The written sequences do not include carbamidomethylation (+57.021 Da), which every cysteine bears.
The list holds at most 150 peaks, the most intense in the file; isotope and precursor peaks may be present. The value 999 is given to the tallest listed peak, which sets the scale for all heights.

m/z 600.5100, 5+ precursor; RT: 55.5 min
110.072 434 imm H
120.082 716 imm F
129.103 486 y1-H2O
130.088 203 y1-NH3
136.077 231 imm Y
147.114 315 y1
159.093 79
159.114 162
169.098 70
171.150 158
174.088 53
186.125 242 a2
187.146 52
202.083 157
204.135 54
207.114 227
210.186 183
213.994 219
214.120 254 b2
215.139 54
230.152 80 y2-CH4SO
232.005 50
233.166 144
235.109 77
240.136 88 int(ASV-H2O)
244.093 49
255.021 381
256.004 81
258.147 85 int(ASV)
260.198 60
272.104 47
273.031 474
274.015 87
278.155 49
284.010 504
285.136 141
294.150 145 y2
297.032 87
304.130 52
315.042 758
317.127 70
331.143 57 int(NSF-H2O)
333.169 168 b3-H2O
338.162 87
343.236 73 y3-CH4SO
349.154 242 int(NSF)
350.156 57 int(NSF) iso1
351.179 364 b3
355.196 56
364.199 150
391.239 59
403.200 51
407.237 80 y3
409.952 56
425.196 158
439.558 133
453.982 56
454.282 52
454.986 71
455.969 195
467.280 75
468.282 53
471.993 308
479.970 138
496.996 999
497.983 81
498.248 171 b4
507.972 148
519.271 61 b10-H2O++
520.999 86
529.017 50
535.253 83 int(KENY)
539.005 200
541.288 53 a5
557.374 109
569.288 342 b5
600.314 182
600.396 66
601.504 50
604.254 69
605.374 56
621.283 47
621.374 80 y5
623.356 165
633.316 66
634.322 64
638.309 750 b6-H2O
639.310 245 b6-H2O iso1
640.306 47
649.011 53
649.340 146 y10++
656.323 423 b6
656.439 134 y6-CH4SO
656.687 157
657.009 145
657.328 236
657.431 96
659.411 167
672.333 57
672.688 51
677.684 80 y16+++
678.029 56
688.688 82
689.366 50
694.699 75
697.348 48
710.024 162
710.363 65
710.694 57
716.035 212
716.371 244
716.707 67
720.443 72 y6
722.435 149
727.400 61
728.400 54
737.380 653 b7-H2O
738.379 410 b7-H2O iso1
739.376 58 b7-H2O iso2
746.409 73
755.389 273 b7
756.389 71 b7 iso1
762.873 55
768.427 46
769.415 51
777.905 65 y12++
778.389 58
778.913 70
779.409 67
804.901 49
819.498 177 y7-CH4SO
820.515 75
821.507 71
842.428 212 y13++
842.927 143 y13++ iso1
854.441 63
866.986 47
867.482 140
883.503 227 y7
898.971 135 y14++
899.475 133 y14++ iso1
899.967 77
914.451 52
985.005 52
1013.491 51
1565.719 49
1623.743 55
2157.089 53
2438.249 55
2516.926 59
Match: NVHFASVVNSFIEKENYHYVTILM[+15.9949]K - almost certain, 99%
Formula: C138H208N34O39S; Calculated mass: 2997.5059 Da; Mass error: +2.6 ppm; Backbone bonds with an ion: 17 of 24; Protein match: Nucleotide triphosphate diphosphatase NUDT15 (NUDT15, Q9NV35); Residues: 74-98; Species: Homo sapiens

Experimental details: Biological source: Homo sapiens. The peptides result from digestion with trypsin. Acquired with HCD fragmentation.